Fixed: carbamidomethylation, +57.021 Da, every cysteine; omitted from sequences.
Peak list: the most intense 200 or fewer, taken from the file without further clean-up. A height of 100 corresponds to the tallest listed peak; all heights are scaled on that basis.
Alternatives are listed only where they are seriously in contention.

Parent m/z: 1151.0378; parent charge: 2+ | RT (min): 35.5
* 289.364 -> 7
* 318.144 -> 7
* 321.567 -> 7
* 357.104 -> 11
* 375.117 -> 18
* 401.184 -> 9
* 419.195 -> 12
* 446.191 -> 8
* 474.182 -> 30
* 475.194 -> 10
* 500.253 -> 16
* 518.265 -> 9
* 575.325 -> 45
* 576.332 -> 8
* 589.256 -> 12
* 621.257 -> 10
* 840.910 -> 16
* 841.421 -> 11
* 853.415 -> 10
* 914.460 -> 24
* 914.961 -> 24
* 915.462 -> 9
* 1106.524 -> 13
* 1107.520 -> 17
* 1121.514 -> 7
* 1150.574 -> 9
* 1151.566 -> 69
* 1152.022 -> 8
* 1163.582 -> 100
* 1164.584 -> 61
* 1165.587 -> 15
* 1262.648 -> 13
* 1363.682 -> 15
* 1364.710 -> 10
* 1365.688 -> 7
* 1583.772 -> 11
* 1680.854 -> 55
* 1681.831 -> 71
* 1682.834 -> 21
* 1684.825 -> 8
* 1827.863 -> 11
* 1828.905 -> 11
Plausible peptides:
1. DDSGVFPGYTVPNVYDPMISK, 90%
Theoretical neutral mass: 2300.0671 Da
Precursor error: -2.6 ppm
Cleavages seen: 9 of 20
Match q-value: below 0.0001
From protein: Propionyl-CoA carboxylase, alpha subunit (pccA, Q1DDA2)
Organism: Myxococcus xanthus
Observed mass: 2300.061 Da
Stretches of unproven order: D1-G4, G8-Y9, P12-V14, Y15-D16, P17-K21
Fragment matches:
575.325  y5
853.415  y7 +YD
1163.582  y10 +PNV
1262.648  y11 +V
1363.682  y12 +T
1583.772  y14 +GY
1680.854  y15 +P
840.910  y15^2
1827.863  y16 +F
914.460  y16^2
375.117  b4
474.182  b5 +V
621.257  b6 +F
357.104  b4-18
446.191  a5
318.144  int(PGY)
419.195  int(PGYT)
518.265  int(PGYTV)
576.332  y5 13C
914.961  y16^2 13C
915.462  y16^2 13C2
1164.584  y10 13C
1165.587  y10 13C2

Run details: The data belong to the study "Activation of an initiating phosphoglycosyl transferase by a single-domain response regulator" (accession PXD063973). The sample comes from Myxococcus xanthus DK 1622. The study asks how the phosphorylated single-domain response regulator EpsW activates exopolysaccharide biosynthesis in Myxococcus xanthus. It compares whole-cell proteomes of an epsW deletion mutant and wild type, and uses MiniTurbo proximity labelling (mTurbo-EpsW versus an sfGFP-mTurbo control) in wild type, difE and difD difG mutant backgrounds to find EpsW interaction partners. Cells grown exponentially in 1% CTT broth; whole-cell SLS lysis, trypsin digest and DIA, or biotin labelling, streptavidin pull-down and on-bead digest with DDA; nanoLC C18, Orbitrap Exploris 480, HCD. Conditions of this sample: strain: DK1622 background; material: cells. Cleaved with trypsin. The spectra come from Orbitrap Exploris 480, and fragmentation was by HCD.